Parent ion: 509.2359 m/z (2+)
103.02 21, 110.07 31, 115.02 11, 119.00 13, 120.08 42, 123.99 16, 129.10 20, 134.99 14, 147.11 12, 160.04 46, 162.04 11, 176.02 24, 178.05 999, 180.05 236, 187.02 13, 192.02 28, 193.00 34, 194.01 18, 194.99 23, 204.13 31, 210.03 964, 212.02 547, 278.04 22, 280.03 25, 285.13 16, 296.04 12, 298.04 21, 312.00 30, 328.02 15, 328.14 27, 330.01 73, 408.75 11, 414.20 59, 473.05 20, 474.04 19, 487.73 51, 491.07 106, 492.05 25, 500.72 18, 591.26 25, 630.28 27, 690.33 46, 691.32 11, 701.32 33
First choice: (carb)-FHVEEEGK (low, 40%); else something unlisted (low, 60%)
Precursor neutral mass: 1016.457 Da
Fragment matches: H immonium = 110.07; F immonium = 120.08; y1-H2O = 129.10; y1 = 147.11; y2 = 204.13; b2 = 328.14; y7++ = 414.20; precursor-NH3++ = 500.72; y5 = 591.26; y6 = 690.33

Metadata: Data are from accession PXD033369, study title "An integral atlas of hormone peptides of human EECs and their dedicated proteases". The origin of the sample is Homo sapiens. Sample conditions: genotype: CPE knockout. Proteins were subjected to digestion with trypsin. Analysis was carried out on Orbitrap Exploris 480.